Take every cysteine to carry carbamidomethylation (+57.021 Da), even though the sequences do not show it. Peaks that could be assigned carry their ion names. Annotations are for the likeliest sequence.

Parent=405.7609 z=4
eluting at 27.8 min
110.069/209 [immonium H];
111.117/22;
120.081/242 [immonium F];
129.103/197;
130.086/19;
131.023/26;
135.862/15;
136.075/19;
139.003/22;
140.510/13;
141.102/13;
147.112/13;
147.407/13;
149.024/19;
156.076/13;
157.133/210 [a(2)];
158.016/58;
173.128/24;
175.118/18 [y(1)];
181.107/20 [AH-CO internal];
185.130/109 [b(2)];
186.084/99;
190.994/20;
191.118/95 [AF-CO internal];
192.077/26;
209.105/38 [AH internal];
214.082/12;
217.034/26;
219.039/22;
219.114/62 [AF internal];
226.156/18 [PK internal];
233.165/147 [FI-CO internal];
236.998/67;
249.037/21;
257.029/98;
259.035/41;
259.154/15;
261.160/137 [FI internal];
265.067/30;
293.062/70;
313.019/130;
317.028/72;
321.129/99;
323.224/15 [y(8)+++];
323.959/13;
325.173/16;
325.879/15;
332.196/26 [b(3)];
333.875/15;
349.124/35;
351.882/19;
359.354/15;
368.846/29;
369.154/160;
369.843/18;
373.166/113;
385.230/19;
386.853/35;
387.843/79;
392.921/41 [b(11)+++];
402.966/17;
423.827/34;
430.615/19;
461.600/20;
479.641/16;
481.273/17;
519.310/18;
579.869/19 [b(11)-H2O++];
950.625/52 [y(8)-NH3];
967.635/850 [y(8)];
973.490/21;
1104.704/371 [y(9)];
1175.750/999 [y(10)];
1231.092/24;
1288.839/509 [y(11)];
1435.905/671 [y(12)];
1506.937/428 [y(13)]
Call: LAFIAHPKLGKRIR (confidence 0.99)
PTMs: none; Elemental formula: C76H130N24O15; Theoretical neutral mass: 1619.0147 Da; Matched intensity: 72%; Observed mass: 1619.014 Da; Order taken from the database: P7-K11, R12-I13

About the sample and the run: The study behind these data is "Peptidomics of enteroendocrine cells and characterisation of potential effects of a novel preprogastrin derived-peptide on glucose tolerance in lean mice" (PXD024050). Sample from Mus musculus. No protease step here; the peptides were measured undigested. Spectra were acquired on Q Exactive.